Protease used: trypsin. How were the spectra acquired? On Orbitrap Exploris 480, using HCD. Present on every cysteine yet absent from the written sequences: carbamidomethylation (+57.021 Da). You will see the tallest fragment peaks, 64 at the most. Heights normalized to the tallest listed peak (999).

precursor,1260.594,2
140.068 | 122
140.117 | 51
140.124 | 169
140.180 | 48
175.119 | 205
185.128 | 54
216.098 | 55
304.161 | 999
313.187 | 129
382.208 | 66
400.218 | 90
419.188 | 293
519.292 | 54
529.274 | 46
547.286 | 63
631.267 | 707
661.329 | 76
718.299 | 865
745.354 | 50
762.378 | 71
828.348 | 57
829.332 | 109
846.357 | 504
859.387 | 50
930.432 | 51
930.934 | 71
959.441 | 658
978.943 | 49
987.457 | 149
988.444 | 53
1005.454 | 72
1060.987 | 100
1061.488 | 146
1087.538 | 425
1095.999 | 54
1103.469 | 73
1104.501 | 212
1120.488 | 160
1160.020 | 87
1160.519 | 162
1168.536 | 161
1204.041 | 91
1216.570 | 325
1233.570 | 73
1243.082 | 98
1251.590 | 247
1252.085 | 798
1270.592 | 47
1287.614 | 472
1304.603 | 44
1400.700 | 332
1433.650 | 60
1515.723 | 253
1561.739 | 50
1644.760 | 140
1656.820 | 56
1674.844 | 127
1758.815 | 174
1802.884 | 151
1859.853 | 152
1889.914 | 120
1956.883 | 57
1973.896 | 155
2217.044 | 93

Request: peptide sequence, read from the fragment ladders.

The precursor's neutral mass is 2519.173 Da, given m/z 1260.594 and charge 2+.

For the y series, read from the C-terminus and start from water plus a proton (19.018):
y1 175.119: +156.101 = R
y2 304.161: +129.042 = E
y3 419.188: +115.027 = D
y5 631.267: +212.079 = a gap consistent with D + P
y6 718.299: +87.032 = S
y7 846.357: +128.058 = Q
y8 959.441: +113.084 = L/I
y9 1087.538: +128.097 = K
y10 1216.570: +129.032 = E
y11 1287.614: +71.044 = A
y12 1400.700: +113.086 = L/I
y13 1515.723: +115.023 = D
y14 1644.760: +129.037 = E
y15 1758.815: +114.055 = N
y16 1859.853: +101.038 = T
y17 1973.896: +114.043 = N
From the end of the y ladder to the whole peptide (MH+): 546.28 = an unread stretch

The b ladder begins at 1.007 (a proton) and is read from the N-terminus:
b2 185.128: +184.121 = a gap consistent with A + L/I
b3 313.187: +128.059 = Q
b4 400.218: +87.031 = S
b5 547.286: +147.068 = F
b6 661.329: +114.043 = N
b7 762.378: +101.049 = T
b9 1005.454: +243.076 = a gap consistent with D + Q, or E + N
b10 1120.488: +115.034 = D
b11 1233.570: +113.082 = L/I
b12 1304.603: +71.033 = A
b13 1433.650: +129.047 = E
b14 1561.739: +128.089 = K
b16 1802.884: +241.145 = a gap consistent with L/I + Q
b17 1889.914: +87.030 = S

These steps get as far as [184.121 Da]QSFNTNEDLAEKLQS[212.079 Da]DER, leaving the gaps open. Mass does not tell L from I, so L stands for either.

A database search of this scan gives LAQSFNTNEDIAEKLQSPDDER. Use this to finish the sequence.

Gap 184.121 -> LA (184.121)
Gap 212.079 -> PD (212.080)
Peptide mass: 2519.178 Da (calculated).

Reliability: high, 99%
Matched peaks: 175.119 -> y1, 185.128 -> b2, 216.098 -> internal QS, 304.161 -> y2, 313.187 -> b3, 382.208 -> b4-H2O, 400.218 -> b4, 419.188 -> y3, 519.292 -> a5, 529.274 -> b5-H2O, 547.286 -> b5, 631.267 -> y5, 661.329 -> b6, 718.299 -> y6, 745.354 -> b7-NH3, 762.378 -> b7, 828.348 -> y7-H2O, 829.332 -> y7-NH3, 846.357 -> y7, 859.387 -> b8-NH3, 930.432 -> y16 2+, 930.934 -> y16 2+ 13C, 959.441 -> y8, 978.943 -> y17-NH3 2+, 987.457 -> y17 2+, 988.444 -> b9-NH3, 1005.454 -> b9, 1060.987 -> y18 2+, 1061.488 -> y18 2+ 13C, 1087.538 -> y9, 1095.999 -> y19-NH3 2+, 1103.469 -> b10-NH3, 1104.501 -> y19 2+, 1120.488 -> b10, 1160.020 -> y20-NH3 2+, 1160.519 -> y20-NH3 2+ 13C, 1168.536 -> y20 2+, 1204.041 -> y21 2+, 1216.570 -> y10, 1233.570 -> b11, 1251.590 -> prec-H2O 2+, 1252.085 -> prec-NH3 2+, 1270.592 -> y11-NH3, 1287.614 -> y11, 1304.603 -> b12, 1400.700 -> y12, 1433.650 -> b13, 1515.723 -> y13, 1561.739 -> b14, 1644.760 -> y14, 1656.820 -> b15-H2O, 1674.844 -> b15, 1758.815 -> y15, 1802.884 -> b16, 1859.853 -> y16, 1889.914 -> b17, 1956.883 -> y17-NH3, 1973.896 -> y17, 2217.044 -> b20